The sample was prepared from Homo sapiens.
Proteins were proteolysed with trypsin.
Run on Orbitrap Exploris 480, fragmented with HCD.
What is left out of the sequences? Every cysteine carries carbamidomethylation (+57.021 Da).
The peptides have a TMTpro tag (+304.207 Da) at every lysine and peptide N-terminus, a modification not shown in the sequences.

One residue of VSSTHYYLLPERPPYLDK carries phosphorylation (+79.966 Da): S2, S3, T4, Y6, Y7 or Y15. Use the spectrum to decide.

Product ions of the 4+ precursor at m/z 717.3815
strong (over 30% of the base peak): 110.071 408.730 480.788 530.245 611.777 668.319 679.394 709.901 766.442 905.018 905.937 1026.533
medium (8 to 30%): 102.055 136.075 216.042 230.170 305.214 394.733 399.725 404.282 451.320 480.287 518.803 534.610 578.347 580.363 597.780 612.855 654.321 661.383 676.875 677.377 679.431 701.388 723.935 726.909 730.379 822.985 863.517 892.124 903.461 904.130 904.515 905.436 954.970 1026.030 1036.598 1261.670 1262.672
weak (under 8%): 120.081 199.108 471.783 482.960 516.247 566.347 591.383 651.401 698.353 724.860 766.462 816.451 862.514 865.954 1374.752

Evidence: b6²⁺ at 530.245 and y12²⁺ at 904.515. Fits Y6. Does not fit Y7. The site that agrees with b5²⁺ at 408.730, b4 at 679.394 and y13²⁺ at 1026.030 is Y6 and not T4. For b5²⁺ at 408.730, b4 at 679.394 and y13²⁺ at 1026.030, Y6 gives a match and placement on S3 gives none. With the modification at Y6, the peptide reads VSSTHY[Phospho]YLLPERPPYLDK.

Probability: 99%
Identified fragments:
Imm-E 102.055
Imm-H 110.071
Imm-Y 136.075
Imm-Y(ph) 216.042
intact tag 305.214
b5-H2O²⁺ 399.725
b1 404.282
b5²⁺ 408.730
y1 451.320
y6²⁺ 518.803
b6²⁺ 530.245
y2 566.347
b3 578.347
b7²⁺ 611.777
a4 651.401
b8²⁺ 668.319
b4 679.394
y3 679.431
y9-NH3²⁺ 701.388
y9²⁺ 709.901
b9²⁺ 724.860
y10²⁺ 766.442
b5 816.451
y11²⁺ 822.985
y12²⁺ 904.515
y12²⁺ M+1 905.018
y13²⁺ 1026.030
y6 1036.598